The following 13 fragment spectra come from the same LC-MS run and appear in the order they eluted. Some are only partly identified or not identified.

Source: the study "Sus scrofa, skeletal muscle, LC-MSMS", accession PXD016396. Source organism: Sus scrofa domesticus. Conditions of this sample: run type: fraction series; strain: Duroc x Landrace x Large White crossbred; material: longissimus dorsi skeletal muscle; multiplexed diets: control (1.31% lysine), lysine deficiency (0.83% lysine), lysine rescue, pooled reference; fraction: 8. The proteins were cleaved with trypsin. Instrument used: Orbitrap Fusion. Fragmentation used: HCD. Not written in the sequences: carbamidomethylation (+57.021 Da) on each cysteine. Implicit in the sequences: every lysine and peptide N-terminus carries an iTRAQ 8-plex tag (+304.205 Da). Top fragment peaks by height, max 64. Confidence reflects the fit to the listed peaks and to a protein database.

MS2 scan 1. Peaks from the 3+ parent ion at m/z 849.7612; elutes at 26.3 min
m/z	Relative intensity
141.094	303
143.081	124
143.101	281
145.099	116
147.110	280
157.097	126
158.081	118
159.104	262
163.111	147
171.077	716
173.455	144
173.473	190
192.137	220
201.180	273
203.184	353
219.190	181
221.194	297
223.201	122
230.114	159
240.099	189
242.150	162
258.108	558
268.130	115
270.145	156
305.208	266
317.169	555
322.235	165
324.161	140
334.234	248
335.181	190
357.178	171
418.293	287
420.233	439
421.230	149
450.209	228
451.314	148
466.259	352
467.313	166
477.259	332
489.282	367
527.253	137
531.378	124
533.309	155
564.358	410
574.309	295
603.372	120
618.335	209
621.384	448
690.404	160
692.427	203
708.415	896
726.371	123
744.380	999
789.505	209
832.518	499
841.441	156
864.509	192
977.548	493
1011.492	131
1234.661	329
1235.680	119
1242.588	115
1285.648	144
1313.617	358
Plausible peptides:
- DGPP[Oxidation]GPP[Oxidation]GSSGAP[Oxidation]GSP[Oxidation]GVSGP[Oxidation]K (confidence 0.70)
Explained peaks:
451.314	y1
564.358	y2
621.384	y3
708.415	y4
864.509	y6
977.548	y7
489.282	y7++
1234.661	y10
420.233	b1
477.259	b2
574.309	b3
744.380	b5
841.441	b6
1011.492	b8
1242.588	b11
1313.617	b12
603.372	y3-H2O
690.404	y4-H2O
726.371	b5-H2O
258.108	int(P[Oxidation]GS)
268.130	int(GPP[Oxidation])
270.145	int(P[Oxidation]GV)

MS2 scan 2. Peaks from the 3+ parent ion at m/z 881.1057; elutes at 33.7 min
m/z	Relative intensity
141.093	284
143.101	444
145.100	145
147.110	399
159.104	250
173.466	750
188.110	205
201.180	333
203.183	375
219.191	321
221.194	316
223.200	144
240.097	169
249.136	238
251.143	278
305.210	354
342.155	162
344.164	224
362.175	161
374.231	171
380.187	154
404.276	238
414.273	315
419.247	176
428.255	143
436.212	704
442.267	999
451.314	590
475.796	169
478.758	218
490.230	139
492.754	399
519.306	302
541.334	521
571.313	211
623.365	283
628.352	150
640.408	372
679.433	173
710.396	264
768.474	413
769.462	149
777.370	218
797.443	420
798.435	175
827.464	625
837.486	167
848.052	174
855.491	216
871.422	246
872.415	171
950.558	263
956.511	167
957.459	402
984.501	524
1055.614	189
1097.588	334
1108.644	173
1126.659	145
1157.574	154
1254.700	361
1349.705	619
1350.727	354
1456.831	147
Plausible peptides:
- HENEGLINSGQSLCSSGDK with an M+1 precursor (confidence 0.90)
- HENEGLIN[Deamidated]SGQSLCSSGDK (confidence 0.05)
The 1 Da shift has two readings: isotope or deamidation.
PTMs: only the fixed ones; Elemental formula: C94[13C]14H178N32[15N]2O40S; Bond coverage: 10 of 18
Explained peaks under the best match:
451.314	y1
623.365	y3
710.396	y4
957.459	y6
1157.574	y8
442.267	b1
571.313	b2
871.422	b5
436.212	b5++
984.501	b6
492.754	b6++
1097.588	b7
777.370	b12-NH3++
414.273	a1
956.511	a6
305.210	intact tag

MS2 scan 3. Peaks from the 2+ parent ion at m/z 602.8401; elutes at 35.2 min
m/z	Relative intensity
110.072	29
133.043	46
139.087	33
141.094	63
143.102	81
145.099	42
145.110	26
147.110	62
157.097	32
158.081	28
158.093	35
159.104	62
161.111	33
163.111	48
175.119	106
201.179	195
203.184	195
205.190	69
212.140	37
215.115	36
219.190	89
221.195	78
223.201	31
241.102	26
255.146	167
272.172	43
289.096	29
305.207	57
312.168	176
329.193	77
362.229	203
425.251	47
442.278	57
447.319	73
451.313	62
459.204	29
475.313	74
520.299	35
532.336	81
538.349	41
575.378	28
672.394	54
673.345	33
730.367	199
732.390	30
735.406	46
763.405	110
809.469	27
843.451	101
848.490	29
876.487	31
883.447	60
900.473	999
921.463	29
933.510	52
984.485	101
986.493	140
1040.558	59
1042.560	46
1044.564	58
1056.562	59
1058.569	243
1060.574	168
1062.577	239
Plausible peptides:
- GLGACLGPR (confidence 0.99)
PTMs: only the fixed ones; Elemental formula: C44[13C]7H89N16[15N]O14S; Error: -3.7 ppm; Bond coverage: 7 of 8
Explained peaks:
175.119	y1
272.172	y2
329.193	y3
442.278	y4
673.345	y6
730.367	y7
843.451	y8
362.229	b1
475.313	b2
532.336	b3
763.405	b5
876.487	b6
933.510	b7
158.093	y1-NH3
255.146	y2-NH3
312.168	y3-NH3
425.251	y4-NH3
447.319	a2
289.096	int(GAC)
133.043	C(cam) immonium

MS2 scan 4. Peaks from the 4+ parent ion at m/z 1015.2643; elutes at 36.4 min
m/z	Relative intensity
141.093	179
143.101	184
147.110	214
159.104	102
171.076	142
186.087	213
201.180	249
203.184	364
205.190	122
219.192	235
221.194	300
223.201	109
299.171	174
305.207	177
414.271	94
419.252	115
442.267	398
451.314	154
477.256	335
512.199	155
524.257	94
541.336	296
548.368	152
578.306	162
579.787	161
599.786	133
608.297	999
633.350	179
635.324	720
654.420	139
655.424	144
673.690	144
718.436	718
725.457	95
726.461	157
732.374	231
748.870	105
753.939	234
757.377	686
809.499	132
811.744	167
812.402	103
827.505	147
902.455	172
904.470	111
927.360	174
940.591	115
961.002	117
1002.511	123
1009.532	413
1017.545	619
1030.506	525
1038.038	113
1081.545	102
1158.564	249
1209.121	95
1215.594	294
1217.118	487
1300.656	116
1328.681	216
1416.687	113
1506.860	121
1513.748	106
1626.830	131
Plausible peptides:
- GDTGPP[Oxidation]GQQGLQGLP[Oxidation]GTSGPP[Oxidation]GENGKP[Oxidation]GEP[Oxidation]GPK (confidence 0.65)
Explained peaks:
451.314	y1
548.368	y2
718.436	y4
1017.545	y7
1506.860	y9
753.939	y9++
477.256	b2
578.306	b3
635.324	b4
732.374	b5
902.455	b7
1030.506	b8
1158.564	b9
1215.594	b10
1328.681	b11
1513.748	b13
1626.830	b14
1002.511	a8
299.171	int(QGL)

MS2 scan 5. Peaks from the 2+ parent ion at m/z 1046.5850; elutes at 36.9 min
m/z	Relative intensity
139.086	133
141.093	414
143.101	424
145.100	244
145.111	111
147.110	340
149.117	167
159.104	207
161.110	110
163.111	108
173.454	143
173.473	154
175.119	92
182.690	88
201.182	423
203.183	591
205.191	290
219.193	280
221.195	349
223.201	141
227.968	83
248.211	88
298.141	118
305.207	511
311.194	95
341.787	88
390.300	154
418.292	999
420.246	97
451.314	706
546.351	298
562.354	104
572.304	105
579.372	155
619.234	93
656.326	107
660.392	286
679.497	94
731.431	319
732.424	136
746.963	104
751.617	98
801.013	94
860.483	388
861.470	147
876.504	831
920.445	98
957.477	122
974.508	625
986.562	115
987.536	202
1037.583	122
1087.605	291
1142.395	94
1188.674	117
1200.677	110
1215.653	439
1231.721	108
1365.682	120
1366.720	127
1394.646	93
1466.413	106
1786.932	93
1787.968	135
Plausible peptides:
- IQNAENIQPAEQK with an M+1 precursor (confidence 0.99)
PTMs: only the fixed ones; Elemental formula: C76[13C]14H151N25[15N]2O29; Bond coverage: 10 of 12
Explained peaks:
451.314	y1
579.372	y2
876.504	y5
418.292	b1
546.351	b2
660.392	b3
731.431	b4
860.483	b5
974.508	b6
1087.605	b7
1215.653	b8
562.354	y2-NH3
986.562	y6-H2O
987.536	y6-NH3
957.477	b6-NH3
1366.720	b10-NH3
390.300	a1
1037.583	precursor-NH3++
305.207	intact tag

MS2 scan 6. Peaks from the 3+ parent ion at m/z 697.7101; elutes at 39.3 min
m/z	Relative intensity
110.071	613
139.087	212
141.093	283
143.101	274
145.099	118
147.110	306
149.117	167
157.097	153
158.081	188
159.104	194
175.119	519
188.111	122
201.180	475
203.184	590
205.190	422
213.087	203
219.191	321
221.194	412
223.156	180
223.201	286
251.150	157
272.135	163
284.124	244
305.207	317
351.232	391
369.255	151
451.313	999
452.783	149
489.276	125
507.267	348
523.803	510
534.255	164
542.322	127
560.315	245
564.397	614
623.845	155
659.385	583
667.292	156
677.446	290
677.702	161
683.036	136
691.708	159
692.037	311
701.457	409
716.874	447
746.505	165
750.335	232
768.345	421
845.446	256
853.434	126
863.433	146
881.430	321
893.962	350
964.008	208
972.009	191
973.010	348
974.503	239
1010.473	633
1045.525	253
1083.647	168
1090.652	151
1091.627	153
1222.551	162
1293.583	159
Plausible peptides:
- KATDAEADVASLNR plus a sodium ion in place of a proton (+21.982 Da), site not determined (confidence 0.90)
Explained peaks:
175.119	y1
489.276	y4
560.315	y5
659.385	y6
845.446	y8
974.503	y9
1045.525	y10
369.255	b1++
523.803	b4++
623.845	b6++
716.874	b8++
272.135	y2-NH3
691.708	precursor-H2O+++
692.037	precursor-NH3+++

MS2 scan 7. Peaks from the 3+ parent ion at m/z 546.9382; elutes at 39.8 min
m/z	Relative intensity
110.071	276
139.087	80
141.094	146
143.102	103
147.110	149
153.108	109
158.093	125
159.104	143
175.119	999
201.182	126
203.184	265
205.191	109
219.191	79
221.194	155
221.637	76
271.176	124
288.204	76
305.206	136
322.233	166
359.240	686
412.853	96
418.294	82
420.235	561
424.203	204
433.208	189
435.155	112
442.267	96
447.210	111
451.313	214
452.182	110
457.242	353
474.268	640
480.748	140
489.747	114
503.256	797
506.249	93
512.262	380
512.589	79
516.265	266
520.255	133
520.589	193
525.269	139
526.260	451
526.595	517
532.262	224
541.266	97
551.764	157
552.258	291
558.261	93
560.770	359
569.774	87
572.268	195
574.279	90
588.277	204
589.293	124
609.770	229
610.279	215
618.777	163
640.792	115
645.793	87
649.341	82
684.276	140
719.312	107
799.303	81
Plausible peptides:
- DTQIHLDDALR, carrying a calcium ion in place of two protons (+37.947 Da) at an undetermined site (confidence 0.30)
- DTQLHLDDAIR + a calcium ion in place of two protons (+37.947 Da) (site open) (confidence 0.30)
- DTQLHLDDALR and a calcium ion in place of two protons (+37.947 Da), position not fixed by the fragments (confidence 0.30)
I/L variants: identical fragment masses.
Explained peaks under the best match:
175.119	y1
288.204	y2
359.240	y3
474.268	y4
649.341	b3
640.792	b8++
158.093	y1-NH3
271.176	y2-NH3
457.242	y4-NH3
541.266	precursor-NH3+++
110.071	H immonium

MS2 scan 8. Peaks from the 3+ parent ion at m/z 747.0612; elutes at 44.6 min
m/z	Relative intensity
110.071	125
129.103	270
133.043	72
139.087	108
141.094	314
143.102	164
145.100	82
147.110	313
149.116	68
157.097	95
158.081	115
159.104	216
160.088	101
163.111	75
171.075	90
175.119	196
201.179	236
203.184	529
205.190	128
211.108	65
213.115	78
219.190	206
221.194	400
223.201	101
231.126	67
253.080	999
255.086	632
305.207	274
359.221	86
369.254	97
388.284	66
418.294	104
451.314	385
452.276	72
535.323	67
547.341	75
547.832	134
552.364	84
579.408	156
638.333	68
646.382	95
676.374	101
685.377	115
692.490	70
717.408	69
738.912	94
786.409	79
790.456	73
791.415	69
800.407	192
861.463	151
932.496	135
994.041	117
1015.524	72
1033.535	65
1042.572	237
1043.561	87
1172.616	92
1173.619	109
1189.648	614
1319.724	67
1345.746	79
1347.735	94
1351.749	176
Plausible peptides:
- LEEAGGATS[Dehydrated]AQIEMNK (confidence 0.20)
- LEEAGGATSAQIE[Dehydrated]MNK (confidence 0.15)
Too few site-determining ions to place the modification firmly.
Explained peaks under the best match:
451.314	y1
418.294	b1
547.341	b2
676.374	b3
861.463	b6
932.496	b7
1033.535	b8
1173.619	b10
1015.524	b8-H2O

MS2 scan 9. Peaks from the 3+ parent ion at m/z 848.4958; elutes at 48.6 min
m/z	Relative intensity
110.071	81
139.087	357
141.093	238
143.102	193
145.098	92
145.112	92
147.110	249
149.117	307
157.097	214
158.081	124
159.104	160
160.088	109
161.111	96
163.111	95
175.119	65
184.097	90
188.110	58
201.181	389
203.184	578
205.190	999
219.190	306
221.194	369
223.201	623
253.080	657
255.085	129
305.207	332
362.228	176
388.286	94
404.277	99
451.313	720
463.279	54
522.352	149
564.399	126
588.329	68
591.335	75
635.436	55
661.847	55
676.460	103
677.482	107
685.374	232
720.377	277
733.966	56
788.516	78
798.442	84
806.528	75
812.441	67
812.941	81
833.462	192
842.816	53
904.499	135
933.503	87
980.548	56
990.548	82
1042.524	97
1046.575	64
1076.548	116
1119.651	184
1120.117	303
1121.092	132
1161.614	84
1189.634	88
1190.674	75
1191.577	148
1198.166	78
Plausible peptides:
- GTQEIAGDDKIELIK with an M+1 precursor (confidence 0.99)
PTMs: only the fixed ones; Elemental formula: C91[13C]21H192N27[15N]3O35; Bond coverage: 13 of 14
Explained peaks:
451.313	y1
564.399	y2
677.482	y3
806.528	y4
676.460	y6++
733.966	y7++
362.228	b1
463.279	b2
591.335	b3
720.377	b4
833.462	b5
904.499	b6
1076.548	b8
1191.577	b9
812.441	b10++
933.503	b12++
1046.575	b14++
788.516	y4-H2O
812.941	b10++ M+1

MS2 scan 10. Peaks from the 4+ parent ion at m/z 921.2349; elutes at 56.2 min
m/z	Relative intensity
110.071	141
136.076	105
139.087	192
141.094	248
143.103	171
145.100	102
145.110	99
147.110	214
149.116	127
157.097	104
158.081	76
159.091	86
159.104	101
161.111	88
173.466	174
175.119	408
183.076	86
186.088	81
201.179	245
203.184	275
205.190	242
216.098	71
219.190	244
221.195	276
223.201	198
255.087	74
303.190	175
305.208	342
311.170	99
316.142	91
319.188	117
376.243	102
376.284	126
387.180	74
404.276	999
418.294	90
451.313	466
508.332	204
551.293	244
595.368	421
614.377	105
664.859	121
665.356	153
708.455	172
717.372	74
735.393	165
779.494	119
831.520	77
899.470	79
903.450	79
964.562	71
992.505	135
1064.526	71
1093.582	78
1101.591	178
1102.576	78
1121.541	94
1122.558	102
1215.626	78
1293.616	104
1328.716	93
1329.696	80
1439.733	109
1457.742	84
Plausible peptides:
- RDELPADLNPLEHDFVEDKEVCK with an M+1 precursor (confidence 0.45)
- RDELPADLN[Deamidated]PLEHDFVEDKEVCK (confidence 0.05)
The 1 Da shift has two readings: isotope or deamidation.
Explained peaks under the best match:
451.313	y1
1101.591	b7
551.293	b7++
1328.716	b9
664.859	b9++
110.071	H immonium
665.356	b9++ M+1

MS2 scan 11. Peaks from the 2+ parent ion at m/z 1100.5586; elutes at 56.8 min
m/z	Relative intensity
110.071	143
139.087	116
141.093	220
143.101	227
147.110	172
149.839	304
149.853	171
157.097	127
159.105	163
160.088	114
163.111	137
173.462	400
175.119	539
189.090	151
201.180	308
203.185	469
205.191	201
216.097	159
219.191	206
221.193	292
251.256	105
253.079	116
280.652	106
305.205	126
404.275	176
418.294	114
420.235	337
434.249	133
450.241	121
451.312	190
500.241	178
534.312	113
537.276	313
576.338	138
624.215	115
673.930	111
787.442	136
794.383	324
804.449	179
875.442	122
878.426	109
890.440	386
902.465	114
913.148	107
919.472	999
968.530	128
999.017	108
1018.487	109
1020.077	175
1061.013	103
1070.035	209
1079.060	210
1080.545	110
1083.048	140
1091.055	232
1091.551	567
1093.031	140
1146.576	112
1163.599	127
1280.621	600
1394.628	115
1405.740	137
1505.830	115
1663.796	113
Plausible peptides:
- DRVEDLMLEQESQFR with an M+1 precursor (confidence 0.99)
PTMs: only the fixed ones; Elemental formula: C86[13C]7H151N26[15N]O32S; Bond coverage: 9 of 14
Explained peaks:
175.119	y1
450.241	y3
537.276	y4
794.383	y6
1280.621	y10
890.440	y14++
420.235	b1
576.338	b2
804.449	b4
919.472	b5
1163.599	b7
1405.740	b9
875.442	b12++
1018.487	y8-H2O
902.465	b5-NH3
1146.576	b7-NH3
1091.055	precursor-H2O++
1091.551	precursor-NH3++
216.097	int(SQ)
500.241	int(RVED)

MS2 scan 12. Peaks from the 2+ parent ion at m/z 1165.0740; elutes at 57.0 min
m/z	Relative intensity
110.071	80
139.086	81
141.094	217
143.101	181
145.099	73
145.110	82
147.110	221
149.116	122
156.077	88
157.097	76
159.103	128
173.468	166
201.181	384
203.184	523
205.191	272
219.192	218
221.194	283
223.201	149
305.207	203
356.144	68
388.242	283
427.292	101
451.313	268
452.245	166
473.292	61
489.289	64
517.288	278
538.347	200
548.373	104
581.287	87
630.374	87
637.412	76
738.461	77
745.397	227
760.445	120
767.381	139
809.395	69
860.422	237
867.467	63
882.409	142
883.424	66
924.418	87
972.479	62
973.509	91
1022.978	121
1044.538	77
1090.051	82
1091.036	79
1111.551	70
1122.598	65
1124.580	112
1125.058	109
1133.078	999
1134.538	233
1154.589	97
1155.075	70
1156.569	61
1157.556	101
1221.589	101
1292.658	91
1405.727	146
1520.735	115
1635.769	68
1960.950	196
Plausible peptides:
- M[Oxidation]EIDDLASNMETVSK + a sodium ion in place of a proton (+21.982 Da) (site open) (confidence 0.90)
Explained peaks:
451.313	y1
538.347	y2
637.412	y3
738.461	y4
1221.589	y8
1292.658	y9
1405.727	y10
1520.735	y11
1635.769	y12
452.245	b1
581.287	b2
809.395	b4
924.418	b5
517.288	b2-CH4SO
630.374	b3-CH4SO
745.397	b4-CH4SO
860.422	b5-CH4SO
973.509	b6-CH4SO
1044.538	b7-CH4SO
1156.569	precursor-NH3++

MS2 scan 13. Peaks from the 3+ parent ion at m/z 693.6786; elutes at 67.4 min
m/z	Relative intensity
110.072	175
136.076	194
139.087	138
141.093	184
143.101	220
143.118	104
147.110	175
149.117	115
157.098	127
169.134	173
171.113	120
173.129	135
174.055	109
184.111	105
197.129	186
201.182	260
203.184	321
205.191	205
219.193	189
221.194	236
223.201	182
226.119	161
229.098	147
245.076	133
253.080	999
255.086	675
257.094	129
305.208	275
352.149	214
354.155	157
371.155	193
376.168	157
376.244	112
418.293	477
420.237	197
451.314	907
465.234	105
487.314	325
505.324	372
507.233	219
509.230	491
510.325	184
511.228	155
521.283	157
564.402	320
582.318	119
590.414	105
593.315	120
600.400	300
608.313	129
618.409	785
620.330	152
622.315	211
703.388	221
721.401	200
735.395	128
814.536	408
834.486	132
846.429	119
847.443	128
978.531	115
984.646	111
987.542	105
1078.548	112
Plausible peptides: none found